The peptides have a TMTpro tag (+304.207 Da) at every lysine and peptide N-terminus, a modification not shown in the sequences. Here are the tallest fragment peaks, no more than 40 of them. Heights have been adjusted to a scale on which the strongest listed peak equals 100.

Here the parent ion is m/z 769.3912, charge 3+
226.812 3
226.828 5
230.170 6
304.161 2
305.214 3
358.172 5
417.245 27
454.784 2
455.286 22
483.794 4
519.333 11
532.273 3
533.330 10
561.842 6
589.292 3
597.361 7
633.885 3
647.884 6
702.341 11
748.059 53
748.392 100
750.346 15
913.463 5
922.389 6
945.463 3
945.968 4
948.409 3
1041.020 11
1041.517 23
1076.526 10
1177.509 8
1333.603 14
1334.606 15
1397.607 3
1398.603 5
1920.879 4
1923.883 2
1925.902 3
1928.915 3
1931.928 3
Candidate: GKDGVGATM(ox)DSMDLER
P(correct): 99%
Modified residues: oxidation on M9
Elemental formula: C82[13C]14H162N22[15N]4O34S2
Precursor error: -0.9 ppm
Share of listed intensity explained: 73%
Cleavages seen: 10 of 15
Source protein: Elongation factor G 2 (fusA2, Q6MP77)
Location: 45-60
Residues whose order the peaks leave open: G1-D3, M9-D10, S11-M12, E15-R16
Ions assigned:
226.812 3 unassigned
226.828 5 unassigned
230.170 6 unassigned
304.161 2 y2
305.214 3 cleaved tag
358.172 5 unassigned
417.245 27 y3
454.784 2 unassigned
455.286 22 b3++
483.794 4 b4++
519.333 11 unassigned
532.273 3 y4
533.330 10 b5++
561.842 6 b6++
589.292 3 unassigned
597.361 7 b7++
633.885 3 unassigned
647.884 6 b8++
702.341 11 unassigned
748.059 53 p-CH4SO+++
748.392 100 p-CH4SO+++ iso1
750.346 15 y6
913.463 5 unassigned
922.389 6 unassigned
945.463 3 b13++
945.968 4 b13++ iso1
948.409 3 y8-CH4SO
1041.020 11 unassigned
1041.517 23 unassigned
1076.526 10 unassigned
1177.509 8 y11-CH4SO
1333.603 14 y13-CH4SO
1334.606 15 y13-CH4SO iso1
1397.607 3 y13
1398.603 5 y13 iso1
1920.879 4 unassigned
1923.883 2 unassigned
1925.902 3 unassigned
1928.915 3 unassigned
1931.928 3 unassigned

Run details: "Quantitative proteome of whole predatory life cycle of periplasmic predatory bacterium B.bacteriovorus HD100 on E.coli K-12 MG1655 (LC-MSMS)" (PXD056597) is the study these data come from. The sample material stems from Bdellovibrio bacteriovorus HD100. The sample: strain: HD100 and K-12 MG1655; material: cell pellet; genotype: wild type; medium: Ca/HEPES buffer. Peptides were generated by digestion with trypsin. The instrument in this experiment was Orbitrap Fusion Lumos.